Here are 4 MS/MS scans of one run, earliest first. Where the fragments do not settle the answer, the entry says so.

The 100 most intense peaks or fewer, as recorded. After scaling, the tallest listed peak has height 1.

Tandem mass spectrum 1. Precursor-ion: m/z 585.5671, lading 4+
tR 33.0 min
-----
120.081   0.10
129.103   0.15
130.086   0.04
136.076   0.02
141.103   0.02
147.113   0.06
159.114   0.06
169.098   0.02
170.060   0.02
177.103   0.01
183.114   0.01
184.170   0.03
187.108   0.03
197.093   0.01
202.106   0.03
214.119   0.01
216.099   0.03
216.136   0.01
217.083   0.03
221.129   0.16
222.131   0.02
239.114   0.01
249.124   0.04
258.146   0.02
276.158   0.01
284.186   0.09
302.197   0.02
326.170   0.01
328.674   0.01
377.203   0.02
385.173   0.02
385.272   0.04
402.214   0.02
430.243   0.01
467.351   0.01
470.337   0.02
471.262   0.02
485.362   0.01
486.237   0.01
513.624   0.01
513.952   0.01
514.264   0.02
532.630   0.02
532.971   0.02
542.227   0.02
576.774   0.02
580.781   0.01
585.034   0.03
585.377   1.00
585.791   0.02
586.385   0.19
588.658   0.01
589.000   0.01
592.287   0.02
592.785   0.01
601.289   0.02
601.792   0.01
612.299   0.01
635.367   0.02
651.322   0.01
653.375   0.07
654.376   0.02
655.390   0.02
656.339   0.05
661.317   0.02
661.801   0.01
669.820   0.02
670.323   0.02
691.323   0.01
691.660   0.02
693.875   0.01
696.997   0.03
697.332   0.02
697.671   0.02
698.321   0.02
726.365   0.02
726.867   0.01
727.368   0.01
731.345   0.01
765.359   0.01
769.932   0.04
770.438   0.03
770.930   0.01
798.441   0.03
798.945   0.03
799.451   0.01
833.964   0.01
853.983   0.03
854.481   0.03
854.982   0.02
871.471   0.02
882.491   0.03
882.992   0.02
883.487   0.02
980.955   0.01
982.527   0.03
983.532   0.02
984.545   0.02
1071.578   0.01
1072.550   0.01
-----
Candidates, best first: unassigned
Measured neutral mass: 2338.239 Da

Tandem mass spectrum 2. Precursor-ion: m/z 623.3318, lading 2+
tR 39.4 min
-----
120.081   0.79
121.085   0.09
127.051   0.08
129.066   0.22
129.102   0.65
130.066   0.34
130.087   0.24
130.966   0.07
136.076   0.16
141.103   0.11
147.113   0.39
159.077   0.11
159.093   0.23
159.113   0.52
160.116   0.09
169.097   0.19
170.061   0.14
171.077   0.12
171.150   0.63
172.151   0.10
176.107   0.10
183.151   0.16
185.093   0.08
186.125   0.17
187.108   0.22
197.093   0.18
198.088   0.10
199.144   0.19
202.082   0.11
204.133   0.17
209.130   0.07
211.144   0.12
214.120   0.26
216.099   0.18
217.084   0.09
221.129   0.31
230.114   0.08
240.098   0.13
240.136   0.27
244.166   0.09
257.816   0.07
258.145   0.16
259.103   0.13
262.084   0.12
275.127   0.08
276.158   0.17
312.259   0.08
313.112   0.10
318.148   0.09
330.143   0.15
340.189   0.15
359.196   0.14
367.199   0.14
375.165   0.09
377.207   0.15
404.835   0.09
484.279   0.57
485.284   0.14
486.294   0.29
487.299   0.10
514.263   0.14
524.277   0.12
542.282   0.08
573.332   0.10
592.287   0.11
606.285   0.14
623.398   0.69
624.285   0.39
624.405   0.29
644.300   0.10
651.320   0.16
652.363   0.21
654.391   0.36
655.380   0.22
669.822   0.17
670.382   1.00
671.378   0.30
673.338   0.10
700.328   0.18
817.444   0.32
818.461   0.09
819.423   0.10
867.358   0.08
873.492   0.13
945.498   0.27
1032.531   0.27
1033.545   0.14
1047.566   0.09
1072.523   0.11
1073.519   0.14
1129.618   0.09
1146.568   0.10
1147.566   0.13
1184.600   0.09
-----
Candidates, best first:
1. VNSGAFP[+15.9949]APIEK | 60%
2. VNSGAFPAP[+15.9949]IEK | 5%
The doubt is over which residue is modified.
Measured neutral mass: 1244.649 Da
Fragment assignments (first sequence): 147.113 is y1, 276.158 is y2, 486.294 is y4, 670.382 is y6, 817.444 is y7, 945.498 is y9, 1032.531 is y10, 1146.568 is y11, 214.120 is b2, 129.102 is y1-H2O, 130.087 is y1-NH3, 258.145 is y2-H2O, 652.363 is y6-H2O, 197.093 is b2-NH3, 186.125 is a2, 198.088 is internal SGA-H2O, 216.099 is internal SGA, 259.103 is internal NSG, 330.143 is internal NSGA, 340.189 is internal PIE, 120.081 is imm. F, 121.085 is imm. F isotope, 487.299 is y4 isotope, 1147.566 is y11 isotope

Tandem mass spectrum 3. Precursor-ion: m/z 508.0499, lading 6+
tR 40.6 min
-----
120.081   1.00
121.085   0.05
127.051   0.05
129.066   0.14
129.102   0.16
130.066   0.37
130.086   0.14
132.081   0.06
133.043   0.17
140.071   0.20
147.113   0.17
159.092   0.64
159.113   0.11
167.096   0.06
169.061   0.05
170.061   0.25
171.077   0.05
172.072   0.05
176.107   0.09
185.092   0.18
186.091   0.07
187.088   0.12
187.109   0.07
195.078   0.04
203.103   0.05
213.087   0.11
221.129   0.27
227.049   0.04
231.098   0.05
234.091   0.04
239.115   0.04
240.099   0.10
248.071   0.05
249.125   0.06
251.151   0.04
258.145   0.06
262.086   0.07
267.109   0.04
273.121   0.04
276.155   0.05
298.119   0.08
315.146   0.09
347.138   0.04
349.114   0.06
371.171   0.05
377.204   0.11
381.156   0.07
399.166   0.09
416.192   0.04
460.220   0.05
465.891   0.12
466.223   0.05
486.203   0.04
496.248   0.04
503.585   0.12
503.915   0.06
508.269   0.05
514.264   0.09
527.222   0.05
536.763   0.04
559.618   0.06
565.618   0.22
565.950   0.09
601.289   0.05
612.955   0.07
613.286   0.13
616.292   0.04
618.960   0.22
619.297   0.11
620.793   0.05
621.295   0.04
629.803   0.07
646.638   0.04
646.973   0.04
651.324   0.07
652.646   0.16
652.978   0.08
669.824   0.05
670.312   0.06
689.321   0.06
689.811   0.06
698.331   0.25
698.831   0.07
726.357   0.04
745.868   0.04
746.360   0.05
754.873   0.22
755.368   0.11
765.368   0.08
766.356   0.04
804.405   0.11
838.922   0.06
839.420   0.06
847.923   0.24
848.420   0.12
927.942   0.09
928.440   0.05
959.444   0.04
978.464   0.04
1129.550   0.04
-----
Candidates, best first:
1. WTHDKYQGDGIVEDEEETM[+15.9949]ENNEEK as its M+2 isotope | 40%
2. WTHDKYQGDGIVEDEEETM[+15.9949]ENN[+0.9840]EEK as its M+1 isotope | 25%
3. WTHDKYQGDGIVEDEEETM[+15.9949]EN[+0.9840]NEEK as its M+1 isotope | 20%
A deamidated peptide is hard to tell from a heavier isotope of the unmodified one.
Measured neutral mass: 3042.256 Da (M+2 peak)
Fragment assignments (first sequence): 147.113 is y1, 276.155 is y2, 203.103 is y3++, 416.192 is b6++, 959.444 is b7, 765.368 is b13++, 129.102 is y1-H2O, 130.086 is y1-NH3, 258.145 is y2-H2O, 130.066 is y2-NH3++, 159.092 is imm. W

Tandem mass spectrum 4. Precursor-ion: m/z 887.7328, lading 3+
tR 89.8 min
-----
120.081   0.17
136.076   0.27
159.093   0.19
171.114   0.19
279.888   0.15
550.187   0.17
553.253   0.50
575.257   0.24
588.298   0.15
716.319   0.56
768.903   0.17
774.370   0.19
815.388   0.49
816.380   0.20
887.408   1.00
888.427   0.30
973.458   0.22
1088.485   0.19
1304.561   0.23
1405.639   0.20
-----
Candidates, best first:
1. SSSTAYMQLSSLTSEDSAVYFC[+57.0215]AR | 90%
Error: +1.2 ppm; Matched intensity: 49%; Measured neutral mass: 2660.177 Da
Fragment assignments: 553.253 is y4, 716.319 is y5, 815.388 is y6, 973.458 is y8, 1088.485 is y9, 1304.561 is y11, 171.114 is internal AV, 120.081 is imm. F, 136.076 is imm. Y

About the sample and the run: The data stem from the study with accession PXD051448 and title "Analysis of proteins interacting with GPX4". Species of origin: Homo sapiens. For digestion, trypsin was used. MS/MS on LTQ Orbitrap, fragmentation by HCD.